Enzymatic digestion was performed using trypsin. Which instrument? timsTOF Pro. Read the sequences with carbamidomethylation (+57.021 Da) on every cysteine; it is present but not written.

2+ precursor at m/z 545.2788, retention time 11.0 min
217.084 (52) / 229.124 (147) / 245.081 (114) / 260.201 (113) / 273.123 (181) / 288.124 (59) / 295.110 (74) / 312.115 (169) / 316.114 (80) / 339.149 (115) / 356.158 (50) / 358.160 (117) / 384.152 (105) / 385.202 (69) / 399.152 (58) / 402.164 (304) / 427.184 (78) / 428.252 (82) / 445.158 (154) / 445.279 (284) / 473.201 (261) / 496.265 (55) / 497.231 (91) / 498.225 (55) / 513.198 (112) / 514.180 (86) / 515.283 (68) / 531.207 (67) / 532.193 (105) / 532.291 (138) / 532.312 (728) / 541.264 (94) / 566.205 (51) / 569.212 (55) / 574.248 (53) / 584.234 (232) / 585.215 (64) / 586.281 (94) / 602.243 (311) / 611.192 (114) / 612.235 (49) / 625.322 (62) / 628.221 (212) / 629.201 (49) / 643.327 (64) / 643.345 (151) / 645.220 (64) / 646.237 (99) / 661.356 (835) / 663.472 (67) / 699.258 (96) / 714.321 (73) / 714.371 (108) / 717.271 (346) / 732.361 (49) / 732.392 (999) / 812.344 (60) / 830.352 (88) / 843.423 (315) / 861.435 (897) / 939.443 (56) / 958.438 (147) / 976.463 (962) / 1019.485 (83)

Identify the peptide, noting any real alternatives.
LDEAESNALK (confident, 99%)

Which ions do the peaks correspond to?
217.084 = ES internal, 260.201 = y2, 273.123 = SNA internal, 316.114 = DEA internal, 358.160 = b3, 402.164 = AESN internal, 428.252 = y4-NH3, 445.158 = DEAE internal, 445.279 = y4, 515.283 = y5-NH3, 532.312 = y5, 643.345 = y6-H2O, 661.356 = y6, 732.392 = y7, 812.344 = b8-H2O, 830.352 = b8, 843.423 = y8-H2O, 861.435 = y8, 976.463 = y9

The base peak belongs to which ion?
Identity of m/z 732.392: y7 - the last 7 residues (AESNALK), charge 1+.

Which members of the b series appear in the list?
b3 and b8.